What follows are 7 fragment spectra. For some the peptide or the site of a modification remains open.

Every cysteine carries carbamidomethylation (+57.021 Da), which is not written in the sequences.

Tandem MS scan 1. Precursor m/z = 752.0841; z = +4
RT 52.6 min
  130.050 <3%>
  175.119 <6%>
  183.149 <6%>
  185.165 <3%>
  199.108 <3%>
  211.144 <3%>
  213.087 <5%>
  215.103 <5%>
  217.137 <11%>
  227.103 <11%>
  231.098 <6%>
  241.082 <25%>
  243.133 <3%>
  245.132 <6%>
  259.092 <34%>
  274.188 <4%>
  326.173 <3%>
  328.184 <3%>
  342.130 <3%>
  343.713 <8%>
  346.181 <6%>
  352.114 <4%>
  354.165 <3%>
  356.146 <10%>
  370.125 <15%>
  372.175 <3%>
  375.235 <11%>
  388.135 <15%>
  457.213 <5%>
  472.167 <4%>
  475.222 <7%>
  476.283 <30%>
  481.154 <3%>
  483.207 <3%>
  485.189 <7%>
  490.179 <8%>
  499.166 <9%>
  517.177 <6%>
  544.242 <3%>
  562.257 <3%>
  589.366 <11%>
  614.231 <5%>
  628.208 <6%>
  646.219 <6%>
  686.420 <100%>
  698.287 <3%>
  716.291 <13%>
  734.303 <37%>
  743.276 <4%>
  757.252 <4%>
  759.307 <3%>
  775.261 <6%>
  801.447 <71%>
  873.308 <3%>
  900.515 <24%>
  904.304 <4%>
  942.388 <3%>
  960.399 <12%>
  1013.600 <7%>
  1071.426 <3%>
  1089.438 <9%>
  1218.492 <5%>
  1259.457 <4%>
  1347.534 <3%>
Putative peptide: MLTESGDPEEEEEEEEELVDPLTTVR (0.99)
Modified residues: none
Elemental formula: C124H197N29O55S
Calculated monoisotopic mass: 3004.3231 Da
Mass error: -5.2 ppm
Backbone bonds with an ion: 18 of 25
What each peak is:
- y1, 175.119
- internal PL-CO, 183.149
- internal PE-CO, 199.108
- internal PL, 211.144
- internal DP, 213.087
- internal VD, 215.103
- a2, 217.137
- internal PE, 227.103
- internal TE, 231.098
- internal EE-H2O, 241.082
- internal EL, 243.133
- b2, 245.132
- internal EE, 259.092
- y2, 274.188
- internal DPL, 326.173
- internal DPE, 342.130
- y6(2+), 343.713
- b3, 346.181
- internal EEL-H2O, 354.165
- internal PEE, 356.146
- internal EEE-H2O, 370.125
- internal EEL, 372.175
- y3, 375.235
- internal EEE, 388.135
- b4-H2O, 457.213
- b4, 475.222
- y4, 476.283
- internal PEEE, 485.189
- internal EEEE, 517.177
- b5-H2O, 544.242
- b5, 562.257
- y5, 589.366
- internal PEEEE, 614.231
- y6, 686.420
- b7-H2O, 716.291
- b7, 734.303
- internal PEEEEE, 743.276
- y7, 801.447
- y8, 900.515
- b9-H2O, 942.388
- b9, 960.399
- y9, 1013.600
- b10-H2O, 1071.426
- b10, 1089.438
- b11, 1218.492
- b12, 1347.534

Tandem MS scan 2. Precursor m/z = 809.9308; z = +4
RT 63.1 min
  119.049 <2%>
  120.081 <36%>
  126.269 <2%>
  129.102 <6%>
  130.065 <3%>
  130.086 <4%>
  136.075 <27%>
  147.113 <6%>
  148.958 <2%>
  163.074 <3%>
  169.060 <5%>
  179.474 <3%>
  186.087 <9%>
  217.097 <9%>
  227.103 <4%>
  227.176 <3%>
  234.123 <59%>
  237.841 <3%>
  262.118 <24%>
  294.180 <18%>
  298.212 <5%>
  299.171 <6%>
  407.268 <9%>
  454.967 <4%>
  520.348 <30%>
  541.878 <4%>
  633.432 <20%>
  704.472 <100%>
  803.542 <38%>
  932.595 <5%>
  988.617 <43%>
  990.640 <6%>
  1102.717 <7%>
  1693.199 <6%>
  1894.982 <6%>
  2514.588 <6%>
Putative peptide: NFGSYVTHETKHFIYFYLGQVAILLFK picked at isotope +1 (0.90)
Modified residues: none
Elemental formula: C159H227N35O38
Calculated monoisotopic mass: 3234.6906 Da
Backbone bonds with an ion: 9 of 26
What each peak is:
- immonium F, 120.081
- y1-H2O, 129.102
- y1-NH3, 130.086
- immonium Y, 136.075
- y1, 147.113
- internal GQ, 186.087
- internal IL, 227.176
- a2, 234.123
- b2, 262.118
- y2, 294.180
- internal AIL, 298.212
- internal LGQ, 299.171
- y3, 407.268
- y4, 520.348
- y5, 633.432
- y6, 704.472
- y7, 803.542
- y9, 988.617

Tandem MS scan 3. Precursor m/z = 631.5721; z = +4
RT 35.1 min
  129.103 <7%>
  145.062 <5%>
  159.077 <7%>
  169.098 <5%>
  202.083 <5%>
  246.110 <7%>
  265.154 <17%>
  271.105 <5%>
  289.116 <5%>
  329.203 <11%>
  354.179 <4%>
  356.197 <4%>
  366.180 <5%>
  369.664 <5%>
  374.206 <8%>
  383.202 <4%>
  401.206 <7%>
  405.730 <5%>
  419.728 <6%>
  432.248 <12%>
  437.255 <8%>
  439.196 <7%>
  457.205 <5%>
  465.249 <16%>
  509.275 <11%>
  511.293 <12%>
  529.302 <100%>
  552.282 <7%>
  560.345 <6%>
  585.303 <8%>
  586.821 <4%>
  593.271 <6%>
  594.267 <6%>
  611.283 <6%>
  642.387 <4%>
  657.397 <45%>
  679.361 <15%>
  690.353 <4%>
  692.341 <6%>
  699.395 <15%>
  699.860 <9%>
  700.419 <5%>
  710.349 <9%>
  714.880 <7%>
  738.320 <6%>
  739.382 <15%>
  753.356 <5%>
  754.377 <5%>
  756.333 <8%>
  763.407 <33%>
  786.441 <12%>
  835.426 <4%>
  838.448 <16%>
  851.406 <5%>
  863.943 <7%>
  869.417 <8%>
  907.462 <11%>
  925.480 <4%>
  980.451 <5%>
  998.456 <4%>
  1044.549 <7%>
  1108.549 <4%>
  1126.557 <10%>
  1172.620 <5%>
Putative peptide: TGSPGGPGVSGGSPAGGAGGGSSGLPPSTKK (0.90)
Modified residues: none
Elemental formula: C104H171N33O40
Calculated monoisotopic mass: 2522.2361 Da
Mass error: +9.2 ppm
Backbone bonds with an ion: 12 of 30
Organism: Homo sapiens
What each peak is:
- y1-H2O, 129.103
- b2, 159.077
- internal SGG, 202.083
- b3, 246.110
- internal SGGS, 289.116
- y6(2+), 329.203
- internal PAGGA, 354.179
- internal PGGPG, 366.180
- b6-H2O, 439.196
- b6, 457.205
- internal PGGPGV, 465.249
- y18(3+), 509.275
- internal PPSTK, 511.293
- y5, 560.345
- y13(2+), 586.821
- b8-H2O, 593.271
- b8, 611.283
- y6, 657.397
- y16(2+), 679.361
- b9-H2O, 692.341
- b9, 710.349
- y17(2+), 714.880
- y18(2+), 763.407
- y21(2+), 863.943
- y22(2+), 907.462
- b13-H2O, 980.451
- b13, 998.456

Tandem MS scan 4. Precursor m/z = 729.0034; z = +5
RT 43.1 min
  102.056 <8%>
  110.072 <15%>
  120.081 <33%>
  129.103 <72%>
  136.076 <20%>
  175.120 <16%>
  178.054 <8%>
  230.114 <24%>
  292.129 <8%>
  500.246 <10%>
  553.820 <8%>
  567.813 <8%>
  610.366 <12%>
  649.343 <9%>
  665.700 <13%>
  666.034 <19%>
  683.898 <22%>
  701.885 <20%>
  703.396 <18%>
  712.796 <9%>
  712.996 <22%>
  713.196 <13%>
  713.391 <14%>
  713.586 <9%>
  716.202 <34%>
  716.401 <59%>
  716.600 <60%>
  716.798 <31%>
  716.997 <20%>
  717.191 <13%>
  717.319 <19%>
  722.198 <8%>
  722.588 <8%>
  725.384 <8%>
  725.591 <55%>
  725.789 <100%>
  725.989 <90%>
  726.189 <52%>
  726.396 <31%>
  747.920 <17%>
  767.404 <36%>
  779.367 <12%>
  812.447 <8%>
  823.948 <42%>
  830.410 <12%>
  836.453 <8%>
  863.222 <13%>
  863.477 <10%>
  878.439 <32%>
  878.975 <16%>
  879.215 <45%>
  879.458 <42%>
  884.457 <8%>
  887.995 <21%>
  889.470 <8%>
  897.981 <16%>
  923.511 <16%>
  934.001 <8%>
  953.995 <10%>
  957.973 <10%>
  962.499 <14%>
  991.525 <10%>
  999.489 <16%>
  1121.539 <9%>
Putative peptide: KGM[Oxidation]FRTVGQLYKEQLAKLMATLRNTNPNFVR (0.90)
Modified residues: oxidation on M3
Elemental formula: C161H266N48O44S2
Calculated monoisotopic mass: 3639.9494 Da
Mass error: +8.6 ppm
Backbone bonds with an ion: 10 of 30
Organism: Homo sapiens
What each peak is:
- immonium E, 102.056
- immonium F, 120.081
- immonium Y, 136.076
- y1, 175.120
- b10(2+), 567.813
- b11(2+), 649.343
- b17(3+), 665.700
- b17(3+) iso1, 666.034
- y12(2+), 701.885
- b18(3+), 703.396
- b12(2+), 713.391
- prec-CH4SO(5+), 716.202
- prec-CH4SO(5+) iso1, 716.401
- prec-CH4SO(5+) iso2, 716.600
- prec-CH4SO(5+) iso3, 716.798
- prec-NH3(5+), 725.591
- prec-NH3(5+) iso1, 725.789
- prec-NH3(5+) iso2, 725.989
- prec-NH3(5+) iso3, 726.189
- y13(2+), 767.404
- y14(2+), 823.948
- b7, 836.453
- y15(2+), 887.995
- b15-H2O(2+), 889.470
- y16(2+), 923.511
- b16(2+), 934.001

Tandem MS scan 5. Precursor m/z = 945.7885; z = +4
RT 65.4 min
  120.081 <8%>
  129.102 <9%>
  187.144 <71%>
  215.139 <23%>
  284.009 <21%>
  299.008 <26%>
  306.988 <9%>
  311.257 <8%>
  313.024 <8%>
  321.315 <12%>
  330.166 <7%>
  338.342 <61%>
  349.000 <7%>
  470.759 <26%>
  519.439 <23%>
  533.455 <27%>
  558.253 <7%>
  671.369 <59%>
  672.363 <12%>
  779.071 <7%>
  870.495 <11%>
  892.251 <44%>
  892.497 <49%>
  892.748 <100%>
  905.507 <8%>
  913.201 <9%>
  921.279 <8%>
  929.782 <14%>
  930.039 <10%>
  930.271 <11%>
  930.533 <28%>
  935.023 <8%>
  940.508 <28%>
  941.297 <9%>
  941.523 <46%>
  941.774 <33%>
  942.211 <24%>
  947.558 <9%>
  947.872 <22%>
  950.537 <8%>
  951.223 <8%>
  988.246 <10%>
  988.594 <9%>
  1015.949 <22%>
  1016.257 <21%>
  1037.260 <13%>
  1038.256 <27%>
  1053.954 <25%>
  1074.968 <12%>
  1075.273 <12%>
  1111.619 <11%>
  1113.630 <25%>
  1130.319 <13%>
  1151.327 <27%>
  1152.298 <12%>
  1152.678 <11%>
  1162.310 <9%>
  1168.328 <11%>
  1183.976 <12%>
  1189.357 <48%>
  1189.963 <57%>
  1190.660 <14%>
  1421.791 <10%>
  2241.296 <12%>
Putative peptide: TLNNDIM[Oxidation]LIKLSSRAVINARVSTISLPTAPPATGTK (0.60) / something unlisted (0.40)
What each peak is:
- y1-H2O, 129.102
- a2, 187.144
- b2, 215.139
- y10(2+), 470.759
- b5, 558.253
- y7, 671.369
- y34(4+), 892.251
- y34(4+) iso1, 892.497
- y34(4+) iso2, 892.748
- prec-CH4SO(4+), 929.782
- prec-CH4SO(4+) iso1, 930.039
- y10, 940.508
- prec-H2O(4+), 941.297
- y19(2+), 941.523
- y29(3+), 988.246
- b29(3+), 1037.260
- y31(3+), 1074.968
- b20-H2O(2+), 1111.619
- y33(3+), 1151.327
- y23-NH3(2+), 1152.678

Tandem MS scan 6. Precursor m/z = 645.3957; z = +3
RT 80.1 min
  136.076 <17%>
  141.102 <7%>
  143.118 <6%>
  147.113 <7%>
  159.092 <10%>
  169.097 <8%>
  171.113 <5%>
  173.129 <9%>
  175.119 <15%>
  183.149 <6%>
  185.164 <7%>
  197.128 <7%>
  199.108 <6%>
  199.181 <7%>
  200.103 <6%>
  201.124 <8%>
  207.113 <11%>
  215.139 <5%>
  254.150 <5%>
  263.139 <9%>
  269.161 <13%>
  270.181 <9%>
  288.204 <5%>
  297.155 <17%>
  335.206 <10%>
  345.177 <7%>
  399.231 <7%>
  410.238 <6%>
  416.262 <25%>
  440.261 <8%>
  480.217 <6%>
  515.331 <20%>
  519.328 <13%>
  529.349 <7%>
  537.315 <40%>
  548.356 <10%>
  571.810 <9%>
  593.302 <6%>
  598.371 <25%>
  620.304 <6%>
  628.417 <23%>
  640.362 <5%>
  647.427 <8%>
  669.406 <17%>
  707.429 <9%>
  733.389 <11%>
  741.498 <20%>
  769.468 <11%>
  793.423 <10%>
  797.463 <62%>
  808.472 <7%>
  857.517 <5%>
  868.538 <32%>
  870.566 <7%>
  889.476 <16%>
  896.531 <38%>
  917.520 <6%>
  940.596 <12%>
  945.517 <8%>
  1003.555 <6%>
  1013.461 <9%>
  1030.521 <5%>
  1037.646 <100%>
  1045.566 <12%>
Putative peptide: RLTVGAAQVPAQLLVGALR picked at isotope +1 (0.90)
Modified residues: none
Elemental formula: C86H153N27O23
Calculated monoisotopic mass: 1932.1633 Da
Backbone bonds with an ion: 11 of 18
Organism: Homo sapiens
What each peak is:
- internal PA-CO, 141.102
- internal PA, 169.097
- internal TV-CO, 173.129
- y1, 175.119
- internal VP, 197.128
- internal AQ, 200.103
- internal TV, 201.124
- internal LT, 215.139
- internal LVG, 270.181
- y2, 288.204
- internal PAQ, 297.155
- b7(2+), 335.206
- b8(2+), 399.231
- internal PAQL, 410.238
- y4, 416.262
- b9-NH3(2+), 440.261
- y5, 515.331
- y10(2+), 519.328
- b6, 598.371
- y6, 628.417
- b7, 669.406
- y7, 741.498
- a8, 769.468
- b8, 797.463
- a9, 868.538
- b9, 896.531
- y9, 940.596
- y10, 1037.646

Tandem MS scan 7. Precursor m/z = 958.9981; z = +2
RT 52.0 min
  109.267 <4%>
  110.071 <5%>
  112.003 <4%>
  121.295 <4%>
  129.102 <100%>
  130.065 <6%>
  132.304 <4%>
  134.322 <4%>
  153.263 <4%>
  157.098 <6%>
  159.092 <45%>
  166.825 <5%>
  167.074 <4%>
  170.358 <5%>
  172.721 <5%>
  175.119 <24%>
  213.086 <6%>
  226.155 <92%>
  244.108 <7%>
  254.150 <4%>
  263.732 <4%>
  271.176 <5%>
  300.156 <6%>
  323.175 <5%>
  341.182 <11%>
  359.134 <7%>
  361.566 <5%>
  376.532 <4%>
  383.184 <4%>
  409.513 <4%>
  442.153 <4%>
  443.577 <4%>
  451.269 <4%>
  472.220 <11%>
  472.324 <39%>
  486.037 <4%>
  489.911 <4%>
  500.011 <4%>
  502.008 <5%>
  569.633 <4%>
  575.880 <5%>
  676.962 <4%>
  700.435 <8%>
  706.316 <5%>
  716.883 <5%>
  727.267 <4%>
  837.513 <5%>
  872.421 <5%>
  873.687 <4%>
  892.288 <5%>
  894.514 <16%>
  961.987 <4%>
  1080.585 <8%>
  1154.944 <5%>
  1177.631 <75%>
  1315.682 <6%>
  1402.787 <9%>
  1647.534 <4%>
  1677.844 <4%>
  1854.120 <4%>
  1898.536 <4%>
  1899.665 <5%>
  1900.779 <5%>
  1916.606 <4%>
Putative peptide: [Carbamyl]-LGWDPKPGEGHLDALLR (0.99)
Modified residues: carbamylation on the N-terminus
Elemental formula: C86H133N25O25
Calculated monoisotopic mass: 1915.9904 Da
Mass error: -4.6 ppm
Backbone bonds with an ion: 8 of 16
Organism: Homo sapiens
What each peak is:
- immonium H, 110.071
- a1, 129.102
- b1, 157.098
- immonium W, 159.092
- y1, 175.119
- internal DP, 213.086
- internal PK, 226.155
- internal GW, 244.108
- y2-NH3, 271.176
- internal LDA, 300.156
- internal DPK, 341.182
- internal GWD, 359.134
- y4, 472.324
- y6, 700.435
- y8, 894.514
- y10, 1080.585
- y11, 1177.631
- y13, 1402.787

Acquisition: Species sampled: Homo sapiens. Proteolysis was carried out with trypsin. Fragmentation by HCD.